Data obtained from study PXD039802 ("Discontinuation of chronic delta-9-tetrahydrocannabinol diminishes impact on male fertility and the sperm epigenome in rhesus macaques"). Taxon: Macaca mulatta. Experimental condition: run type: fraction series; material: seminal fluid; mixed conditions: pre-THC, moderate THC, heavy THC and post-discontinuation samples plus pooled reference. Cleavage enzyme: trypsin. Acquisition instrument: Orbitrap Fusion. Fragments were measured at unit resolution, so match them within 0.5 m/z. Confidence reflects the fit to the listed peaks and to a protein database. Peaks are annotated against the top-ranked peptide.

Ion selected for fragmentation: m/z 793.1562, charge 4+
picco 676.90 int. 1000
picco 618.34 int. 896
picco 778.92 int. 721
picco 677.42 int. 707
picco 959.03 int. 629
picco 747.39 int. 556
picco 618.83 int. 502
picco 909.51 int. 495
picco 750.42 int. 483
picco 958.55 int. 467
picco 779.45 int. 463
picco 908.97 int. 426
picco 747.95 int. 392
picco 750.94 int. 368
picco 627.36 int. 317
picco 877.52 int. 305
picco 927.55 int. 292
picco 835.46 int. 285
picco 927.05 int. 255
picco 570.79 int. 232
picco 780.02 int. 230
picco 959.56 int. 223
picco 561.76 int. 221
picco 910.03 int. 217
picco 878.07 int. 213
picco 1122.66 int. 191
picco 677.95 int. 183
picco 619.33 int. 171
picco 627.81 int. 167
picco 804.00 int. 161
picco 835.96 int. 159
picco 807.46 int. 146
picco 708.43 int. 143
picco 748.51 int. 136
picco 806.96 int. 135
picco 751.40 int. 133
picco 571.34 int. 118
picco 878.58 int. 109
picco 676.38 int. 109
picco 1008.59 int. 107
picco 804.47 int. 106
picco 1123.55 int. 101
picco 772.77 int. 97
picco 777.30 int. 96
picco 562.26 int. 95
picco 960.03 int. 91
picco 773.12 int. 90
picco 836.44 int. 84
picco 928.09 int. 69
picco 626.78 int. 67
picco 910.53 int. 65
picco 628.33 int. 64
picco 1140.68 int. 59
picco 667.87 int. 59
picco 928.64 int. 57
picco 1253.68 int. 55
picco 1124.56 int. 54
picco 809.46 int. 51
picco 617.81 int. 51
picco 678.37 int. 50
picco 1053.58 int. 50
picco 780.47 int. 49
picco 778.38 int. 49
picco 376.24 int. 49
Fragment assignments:
y10++	779.45
y11++ +L	835.96
y12++ +F	909.51
y13++ +V	959.03
b1+ +(tmtpro)-A	376.24
b4+ +QGF	708.43
b5+ +T	809.46
b7+ +ED	1053.58
b8+ +S	1140.68
b9+ +I	1253.68
b11++ +VF	750.42
b12++ +L	806.96
b8-H2O+	1122.66
ID: (tmtpro)-AQGFTEDSIVFLPQTDK(tmtpro)C(cam)M(ox)TEQ
Confidence: probable
Modified residues: a TMTpro tag on the N-terminus, a TMTpro tag on K17, carbamidomethylation on C18 and oxidation on M19; Molecular formula: C125[13C]14H219N29[15N]4O46S2; Calculated mass: 3168.5604 Da; Mass error: +11.1 ppm; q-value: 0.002; Measured neutral mass: 3168.596 Da